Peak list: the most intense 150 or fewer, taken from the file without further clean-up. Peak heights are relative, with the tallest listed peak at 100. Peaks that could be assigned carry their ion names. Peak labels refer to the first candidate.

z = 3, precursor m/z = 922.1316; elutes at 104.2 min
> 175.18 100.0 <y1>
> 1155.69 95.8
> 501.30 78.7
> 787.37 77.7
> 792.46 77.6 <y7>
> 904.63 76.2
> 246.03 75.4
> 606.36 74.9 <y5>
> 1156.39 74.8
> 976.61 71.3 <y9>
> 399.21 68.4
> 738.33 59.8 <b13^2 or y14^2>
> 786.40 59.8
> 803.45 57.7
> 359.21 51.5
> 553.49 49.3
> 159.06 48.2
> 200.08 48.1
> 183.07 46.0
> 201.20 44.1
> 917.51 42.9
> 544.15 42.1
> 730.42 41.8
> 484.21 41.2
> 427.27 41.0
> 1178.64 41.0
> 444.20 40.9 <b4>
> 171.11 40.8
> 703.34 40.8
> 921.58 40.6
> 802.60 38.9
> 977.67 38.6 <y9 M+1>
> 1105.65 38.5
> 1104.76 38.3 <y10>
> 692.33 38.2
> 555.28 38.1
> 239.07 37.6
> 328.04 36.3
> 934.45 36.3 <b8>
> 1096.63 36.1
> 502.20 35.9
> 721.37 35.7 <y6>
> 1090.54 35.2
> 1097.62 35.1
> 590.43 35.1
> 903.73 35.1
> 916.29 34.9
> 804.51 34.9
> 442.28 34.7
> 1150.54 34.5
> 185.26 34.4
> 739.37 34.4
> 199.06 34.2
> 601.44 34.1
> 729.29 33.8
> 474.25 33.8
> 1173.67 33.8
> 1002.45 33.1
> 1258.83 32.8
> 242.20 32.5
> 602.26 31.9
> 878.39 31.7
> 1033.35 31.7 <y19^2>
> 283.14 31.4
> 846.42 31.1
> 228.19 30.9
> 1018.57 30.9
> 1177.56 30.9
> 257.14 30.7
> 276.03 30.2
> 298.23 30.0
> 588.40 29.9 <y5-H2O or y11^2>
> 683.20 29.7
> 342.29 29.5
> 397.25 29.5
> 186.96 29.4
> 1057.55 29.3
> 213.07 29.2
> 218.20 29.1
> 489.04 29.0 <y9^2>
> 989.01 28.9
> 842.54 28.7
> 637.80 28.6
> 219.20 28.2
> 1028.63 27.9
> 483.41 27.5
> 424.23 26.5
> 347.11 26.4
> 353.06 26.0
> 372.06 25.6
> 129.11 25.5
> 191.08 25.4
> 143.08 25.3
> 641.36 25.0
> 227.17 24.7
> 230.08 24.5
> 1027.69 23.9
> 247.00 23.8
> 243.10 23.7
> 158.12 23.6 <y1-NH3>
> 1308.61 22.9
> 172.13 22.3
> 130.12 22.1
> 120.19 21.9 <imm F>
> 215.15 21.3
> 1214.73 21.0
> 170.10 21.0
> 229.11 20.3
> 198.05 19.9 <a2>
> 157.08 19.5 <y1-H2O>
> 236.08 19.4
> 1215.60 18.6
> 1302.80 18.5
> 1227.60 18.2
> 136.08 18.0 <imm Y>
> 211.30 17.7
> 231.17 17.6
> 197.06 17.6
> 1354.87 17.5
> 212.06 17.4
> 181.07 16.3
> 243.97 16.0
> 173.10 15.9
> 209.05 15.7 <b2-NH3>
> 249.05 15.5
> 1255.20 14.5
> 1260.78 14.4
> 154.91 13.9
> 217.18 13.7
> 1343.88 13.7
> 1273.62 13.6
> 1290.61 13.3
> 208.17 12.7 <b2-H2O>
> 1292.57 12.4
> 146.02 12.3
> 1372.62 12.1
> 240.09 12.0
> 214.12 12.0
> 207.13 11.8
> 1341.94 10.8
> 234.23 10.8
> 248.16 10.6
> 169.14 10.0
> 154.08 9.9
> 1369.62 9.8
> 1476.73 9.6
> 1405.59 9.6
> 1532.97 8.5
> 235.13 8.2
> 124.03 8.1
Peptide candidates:
1. QPAFQQYAQQVADNAQALADGFVKR (confidence 99%)
Mods: none
Explained intensity: 17%
Cleavages seen: 9 of 24
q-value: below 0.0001
Organism: Mycolicibacterium smegmatis
Measured neutral mass: 2763.373 Da

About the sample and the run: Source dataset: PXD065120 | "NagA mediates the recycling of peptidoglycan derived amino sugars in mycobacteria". The sample under study is from Mycolicibacterium smegmatis. Experimental condition: material: whole cells; medium: Middlebrook 7H9; time: mid-exponential phase (OD600 0.8); genotype: wild type. The proteins were cleaved with trypsin. Acquired on Orbitrap Fusion. MS2 resolution: low (0.5 m/z tolerance).